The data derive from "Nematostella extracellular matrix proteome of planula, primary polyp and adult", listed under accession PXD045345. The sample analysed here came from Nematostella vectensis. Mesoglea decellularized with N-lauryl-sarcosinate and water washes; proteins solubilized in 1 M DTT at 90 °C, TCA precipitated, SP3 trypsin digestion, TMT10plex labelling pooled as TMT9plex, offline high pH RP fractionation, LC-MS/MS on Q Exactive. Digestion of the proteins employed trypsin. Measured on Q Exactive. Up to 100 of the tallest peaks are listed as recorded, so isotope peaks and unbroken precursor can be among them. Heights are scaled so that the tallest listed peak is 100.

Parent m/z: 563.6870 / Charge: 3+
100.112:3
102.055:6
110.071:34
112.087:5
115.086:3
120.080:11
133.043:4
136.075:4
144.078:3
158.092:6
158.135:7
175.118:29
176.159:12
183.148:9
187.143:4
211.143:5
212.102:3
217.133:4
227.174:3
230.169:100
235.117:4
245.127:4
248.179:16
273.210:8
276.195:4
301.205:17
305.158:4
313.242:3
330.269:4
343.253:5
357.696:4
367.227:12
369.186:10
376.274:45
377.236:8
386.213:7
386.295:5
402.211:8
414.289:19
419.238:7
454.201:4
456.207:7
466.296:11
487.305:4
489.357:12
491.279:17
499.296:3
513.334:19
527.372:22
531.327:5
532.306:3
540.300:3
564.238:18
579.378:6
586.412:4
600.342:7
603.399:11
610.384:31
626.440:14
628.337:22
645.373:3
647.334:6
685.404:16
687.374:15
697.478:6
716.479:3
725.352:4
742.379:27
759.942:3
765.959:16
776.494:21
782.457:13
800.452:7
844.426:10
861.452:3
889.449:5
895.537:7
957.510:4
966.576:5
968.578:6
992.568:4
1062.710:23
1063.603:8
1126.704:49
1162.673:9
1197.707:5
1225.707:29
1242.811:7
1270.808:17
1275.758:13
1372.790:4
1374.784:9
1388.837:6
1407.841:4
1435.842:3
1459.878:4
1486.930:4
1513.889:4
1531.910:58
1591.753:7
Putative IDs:
1) [TMT6plex]-AILVASEK[TMT6plex]PFR, 99%
Modifications: a TMT 6/10/11-plex tag on the N-terminus and a TMT 6/10/11-plex tag on K8 | Mass error: +0.1 ppm | Explained intensity: 33% | Bonds covered: 8 of 10 | From protein: NudC domain-containing protein 1 (NEMVEDRAFT_v1g235501, A7SHY3) | Observed mass: 1688.039 Da
Identified fragments: E immonium at 102.06, R-17 immonium at 112.09, F immonium at 120.08, y1-17 at 158.09, y1 at 175.12, intact tag at 230.17, a1 at 273.21, b1 at 301.21, y2-17 at 305.16, a2 at 386.30, y3-17 at 402.21, b2 at 414.29, y3 at 419.24, b3 at 527.37, y7^2 at 532.31, b4 at 626.44, internal-ASEK[TMT6plex] at 645.37, b5 at 697.48, y4 at 776.49, b7-18 at 895.54, y6 at 992.57, y7 at 1063.60, y8 at 1162.67, a8 at 1242.81, b8 at 1270.81, y9 at 1275.76, y10 at 1388.84